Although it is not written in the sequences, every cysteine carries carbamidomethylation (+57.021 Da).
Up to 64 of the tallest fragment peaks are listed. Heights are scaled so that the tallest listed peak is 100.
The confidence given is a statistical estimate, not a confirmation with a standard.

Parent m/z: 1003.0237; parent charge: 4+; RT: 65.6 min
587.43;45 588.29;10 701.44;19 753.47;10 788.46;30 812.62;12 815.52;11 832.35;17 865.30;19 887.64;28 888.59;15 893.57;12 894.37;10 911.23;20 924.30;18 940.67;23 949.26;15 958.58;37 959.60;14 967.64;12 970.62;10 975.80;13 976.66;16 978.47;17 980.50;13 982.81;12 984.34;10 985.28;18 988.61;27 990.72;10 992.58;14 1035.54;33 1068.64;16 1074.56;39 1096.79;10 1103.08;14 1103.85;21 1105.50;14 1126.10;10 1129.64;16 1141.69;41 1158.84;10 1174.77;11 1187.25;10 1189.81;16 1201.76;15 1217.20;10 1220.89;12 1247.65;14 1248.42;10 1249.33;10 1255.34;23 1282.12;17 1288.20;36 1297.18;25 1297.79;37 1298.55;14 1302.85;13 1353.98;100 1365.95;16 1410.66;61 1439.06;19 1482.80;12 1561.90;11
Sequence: VEIGGGIRSEN[Deamidated]DVYEYLSAGVERVILGSSAVSNPPFVK
Confidence: 0.40
Not ruled out: VEIGGGIRSENDVYEYLSAGVERVILGSSAVSNPPFVK picked at isotope +1 (confidence 0.25); VEIGGGIRSENDVYEYLSAGVER[Deamidated]VILGSSAVSNPPFVK (confidence 0.10)
Measured neutral mass: 4008.066 Da
Explained peaks under the best match: 587.43 is y5+, 701.44 is y6+ +N, 788.46 is y7+ +S, 887.64 is y8+ +V, 958.58 is y9+ +A, 1189.81 is y12+ +GSS, 1302.85 is y13+ +L, 1297.79 is b24++, 1353.98 is b25++ +I, 1410.66 is b26++ +L, 1482.80 is b28++ +GS, 1074.56 is b31+++ +SAV, 1141.69 is b33+++ +SN, 1561.90 is b30++ or y29-H2O++, 588.29 is y5+ isotope, 888.59 is y8+ isotope, 959.60 is y9+ isotope

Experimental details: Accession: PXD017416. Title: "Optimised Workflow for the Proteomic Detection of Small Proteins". Source species: Bacillus subtilis subsp. subtilis str. 168. Proteolysis was carried out with trypsin. The experiment used CID for fragmentation. Fragment masses are of low resolution, good to about 0.5 m/z.